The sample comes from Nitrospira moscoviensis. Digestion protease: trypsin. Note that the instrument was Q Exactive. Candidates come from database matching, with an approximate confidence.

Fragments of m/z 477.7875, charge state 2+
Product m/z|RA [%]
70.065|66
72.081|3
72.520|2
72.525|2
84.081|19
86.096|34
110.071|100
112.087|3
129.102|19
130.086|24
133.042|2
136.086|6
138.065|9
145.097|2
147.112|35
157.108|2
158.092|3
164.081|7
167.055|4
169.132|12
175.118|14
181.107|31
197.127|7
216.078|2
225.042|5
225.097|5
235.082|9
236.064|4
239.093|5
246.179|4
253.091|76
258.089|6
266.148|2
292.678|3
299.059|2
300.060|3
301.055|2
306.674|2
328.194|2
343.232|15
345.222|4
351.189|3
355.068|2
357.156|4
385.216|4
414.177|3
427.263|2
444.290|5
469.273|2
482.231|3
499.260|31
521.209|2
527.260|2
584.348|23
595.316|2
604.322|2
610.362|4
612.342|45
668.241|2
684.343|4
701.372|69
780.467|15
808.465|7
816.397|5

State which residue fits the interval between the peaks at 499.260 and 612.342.
The peaks are 113.082 apart, matching leucine or isoleucine (L/I) with residue mass 113.084.

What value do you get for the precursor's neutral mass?
953.560 Da. Working: subtract the proton mass 1.00728 from the m/z, then multiply by 2.

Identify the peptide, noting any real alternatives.
RVENIPVK
Probability correct: 99%

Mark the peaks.
P immonium 70.065
V immonium 72.081
K-NH3 immonium 84.081
L/I immonium 86.096
R-NH3 immonium 112.087
y1-H2O 129.102
y1-NH3 130.086
y1 147.112
y2 246.179
b5++ 306.674
y3 343.232
b3 385.216
precursor-NH3++ 469.273
b4-NH3 482.231
b4 499.260
a5 584.348
b5-NH3 595.316
b5 612.342
a7 780.467
b7 808.465